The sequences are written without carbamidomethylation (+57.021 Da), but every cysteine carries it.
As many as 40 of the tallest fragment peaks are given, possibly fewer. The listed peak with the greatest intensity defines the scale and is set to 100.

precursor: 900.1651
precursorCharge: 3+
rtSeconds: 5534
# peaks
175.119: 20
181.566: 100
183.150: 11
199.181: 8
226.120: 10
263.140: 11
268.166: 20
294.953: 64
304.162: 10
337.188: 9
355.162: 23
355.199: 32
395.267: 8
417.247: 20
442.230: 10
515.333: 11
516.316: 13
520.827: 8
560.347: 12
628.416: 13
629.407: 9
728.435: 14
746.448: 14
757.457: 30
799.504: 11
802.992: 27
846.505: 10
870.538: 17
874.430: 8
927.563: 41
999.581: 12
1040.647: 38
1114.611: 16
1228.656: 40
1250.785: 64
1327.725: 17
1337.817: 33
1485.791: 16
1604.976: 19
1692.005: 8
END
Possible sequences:
#1 IIYK[Acetyl]SVPQEISAVNDEAK[Acetyl]LVLER | very likely
PTMs: acetylation on K4 and acetylation on K18 | Chemical formula: C121H200N30O39 | Error: +5.4 ppm | Matched intensity: 32% | Bond coverage: 14 of 22 | Protein match: YAP1-binding protein 1 (YBP1, P38315) | Species: Saccharomyces cerevisiae | Measured neutral mass: 2697.473 Da | Stretches of unproven order: I1-K4, S5-V6, P7-I10, S11-A12
Annotated peaks: 175.119 y1, 304.162 y2, 417.247 y3, 516.316 y4, 629.407 y5, 799.504 y6, 870.538 y7, 999.581 y8, 1114.611 y9, 1228.656 y10, 1327.725 y11, 1485.791 y13, 560.347 b4, 746.448 b6, 728.435 b6-H2O, 199.181 a2, 355.162 int PQE

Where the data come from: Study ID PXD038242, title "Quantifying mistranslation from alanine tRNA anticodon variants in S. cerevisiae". Organism(s): Saccharomyces cerevisiae. Bead-beating lysis, reduction/alkylation, LysC digestion (or Sulfo-NHS acetylation plus trypsin for Lys variants), C18 stage-tip desalting; C18 nanoLC 95-min gradient, Orbitrap Eclipse data-dependent HCD MS/MS. Sample details: material: cells; medium: medium lacking leucine and uracil. enzyme=trypsin. Instrument: Orbitrap Eclipse; fragmentation: HCD.